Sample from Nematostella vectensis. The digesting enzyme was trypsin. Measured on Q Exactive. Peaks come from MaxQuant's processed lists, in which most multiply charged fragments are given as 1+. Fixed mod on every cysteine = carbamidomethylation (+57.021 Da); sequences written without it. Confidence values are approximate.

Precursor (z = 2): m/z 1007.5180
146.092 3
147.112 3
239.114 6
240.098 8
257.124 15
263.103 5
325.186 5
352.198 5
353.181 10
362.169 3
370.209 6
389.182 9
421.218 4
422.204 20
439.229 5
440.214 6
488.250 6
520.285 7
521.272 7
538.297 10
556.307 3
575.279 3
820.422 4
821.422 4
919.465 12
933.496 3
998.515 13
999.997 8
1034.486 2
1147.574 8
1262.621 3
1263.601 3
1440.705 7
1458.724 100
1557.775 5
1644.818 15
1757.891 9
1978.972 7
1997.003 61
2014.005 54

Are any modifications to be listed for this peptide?
None.

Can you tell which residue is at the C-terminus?
Lysine, K.

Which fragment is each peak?
147.11 [y1+ +K]; 520.29 [y4+ +EML]; 919.47 [y7+ +NRE]; 1034.49 [y8+ +D]; 1147.57 [y9+ +I]; 1262.62 [y10+ +D]; 1458.72 [y12+ +PV]; 1557.78 [y13+ +V]; 1644.82 [y14+ +S]; 1757.89 [y15+ +I]; 257.12 [b2+ +QQ]; 370.21 [b3+ +I]; 556.31 [b5+ +SV]; 1440.71 [y12-H2O+]; 239.11 [b2-H2O+]; 240.10 [b2-NH3+]; 352.20 [b3-H2O+]; 353.18 [b3-NH3+]; 439.23 [b4-H2O+]; 440.21 [b4-NH3+]; 538.30 [b5-H2O+]; 998.52 [p-H2O++]

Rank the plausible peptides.
QQISVPVDIDNREEMLK
Probability correct: 99%